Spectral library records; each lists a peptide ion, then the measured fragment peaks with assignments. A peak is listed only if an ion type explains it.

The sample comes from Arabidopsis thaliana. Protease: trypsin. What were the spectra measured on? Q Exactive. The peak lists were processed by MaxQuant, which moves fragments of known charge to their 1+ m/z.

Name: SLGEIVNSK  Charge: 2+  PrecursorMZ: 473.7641
[
173.128; 1000 <a2+>,
746.400; 988 <y7+>,
348.185; 222 <y3+>,
201.122; 215 <b2+>,
447.255; 205 <y4+>,
560.338; 179 <y5+>,
728.393; 108 <y7-H2O+>,
129.102; 102 <y1-H2O+>,
300.153; 56 <internal-LGE>,
234.144; 47 <y2+>,
331.159; 34 <y3-NH3+>,
147.112; 33 <y1+>,
130.086; 21 <y1-NH3+>,
187.070; 20 <internal-GE>
]
Probability: 99%

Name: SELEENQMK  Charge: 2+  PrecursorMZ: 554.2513
[
891.418; 1000 <y7+>,
778.331; 682 <y6+>,
217.080; 567 <b2+>,
189.086; 456 <a2+>,
649.292; 360 <y5+>,
520.251; 157 <y4+>,
1003.441; 69 <y8-NH3+>,
147.111; 41 <y1+>
]
Probability: 99%

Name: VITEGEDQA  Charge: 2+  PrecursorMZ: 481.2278
[
185.165; 1000 <a2+>,
213.160; 560 <b2+>,
201.088; 509 <y2-NH3+>,
316.115; 400 <y3-NH3+>,
417.163; 257 <internal-TEGE>,
629.313; 180 <b6+>,
200.103; 140 <y2-H2O+>,
314.208; 138 <b3+>,
744.343; 130 <b7+>,
425.240; 118 <b4-H2O+>,
288.120; 117 <internal-TEG>,
302.098; 79 <internal-GED>,
430.158; 77 <internal-GEDQ>,
296.198; 57 <b3-H2O+>,
270.108; 55 <internal-TEG-H2O>,
443.251; 54 <b4+>,
726.331; 50 <b7-H2O+>,
500.273; 47 <b5+>,
431.141; 32 <internal-EGED>,
218.114; 31 <y2+>,
333.141; 29 <y3+>,
611.306; 29 <b6-H2O+>,
472.277; 26 <a5+>
]
Probability: 99%

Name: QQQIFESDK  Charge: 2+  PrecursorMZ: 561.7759
[
625.281; 1000 <y5+>,
240.097; 352 <b2-NH3+>,
368.155; 330 <b3-NH3+>,
478.210; 240 <y4+>,
349.169; 219 <y3+>,
849.393; 216 <y7-NH3+>,
147.112; 175 <y1+>,
866.422; 147 <y7+>,
257.123; 112 <b2+>,
129.102; 111 <y1-H2O+>,
481.237; 102 <b4-NH3+>,
738.360; 88 <y6+>,
130.086; 85 <y1-NH3+>,
120.080; 58 <imm(F)>,
239.113; 51 <b2-H2O+>
]
Probability: 99%